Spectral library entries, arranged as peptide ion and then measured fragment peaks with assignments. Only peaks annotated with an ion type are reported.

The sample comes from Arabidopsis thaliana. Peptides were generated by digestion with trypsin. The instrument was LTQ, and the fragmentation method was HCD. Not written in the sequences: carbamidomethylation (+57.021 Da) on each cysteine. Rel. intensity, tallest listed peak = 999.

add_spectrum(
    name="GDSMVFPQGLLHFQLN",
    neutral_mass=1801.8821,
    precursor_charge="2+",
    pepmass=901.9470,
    ions=[
    (104.053, 194, "immonium M"),
    (120.081, 481, "immonium F"),
    (133.061, 260, "y1"),
    (191.084, 113, "internal SM-CO"),
    (219.079, 420, "internal SM"),
    (231.116, 117, "internal MV"),
    (242.077, 163, "b3-H2O"),
    (246.145, 170, "y2"),
    (247.144, 109, "internal VF"),
    (260.087, 625, "b3"),
    (276.133, 126, "internal FQ"),
    (318.147, 304, "internal SMV"),
    (363.132, 156, "a4"),
    (373.117, 416, "b4-H2O"),
    (391.127, 415, "b4"),
    (472.185, 206, "b5-H2O"),
    (490.195, 350, "b5"),
    (526.278, 121, "internal LHFQ"),
    (583.819, 162, "y10++"),
    (637.260, 112, "b6"),
    (658.329, 405, "y5"),
    (771.420, 107, "y6"),
    (941.522, 231, "y8"),
    (1052.549, 128, "y9-NH3"),
    (1149.607, 264, "y10-NH3"),
    (1166.629, 999, "y10"),
    (1313.699, 343, "y11")
]
)
Confidence in the match: 0.99

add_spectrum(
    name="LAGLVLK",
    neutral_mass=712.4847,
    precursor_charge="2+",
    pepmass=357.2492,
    ions=[
    (129.102, 777, "y1-H2O"),
    (130.086, 253, "y1-NH3"),
    (147.112, 505, "y1"),
    (157.133, 847, "a2"),
    (185.128, 298, "b2"),
    (214.154, 78, "a3"),
    (242.149, 999, "b3"),
    (242.184, 84, "y2-H2O"),
    (260.196, 591, "y2"),
    (270.180, 435, "internal GLV"),
    (341.218, 590, "internal AGLV"),
    (359.264, 175, "y3"),
    (383.264, 62, "internal GLVL"),
    (454.300, 159, "b5"),
    (529.370, 591, "y5"),
    (600.406, 845, "y6")
]
)
Confidence in the match: 0.99

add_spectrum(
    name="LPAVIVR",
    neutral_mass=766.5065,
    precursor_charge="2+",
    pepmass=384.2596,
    ions=[
    (175.119, 236, "y1"),
    (183.149, 115, "a2"),
    (211.142, 101, "b2"),
    (274.186, 74, "y2"),
    (327.717, 999, "y6++"),
    (387.271, 171, "y3"),
    (486.339, 401, "y4"),
    (557.375, 585, "y5"),
    (654.429, 282, "y6")
]
)
Confidence in the match: 0.99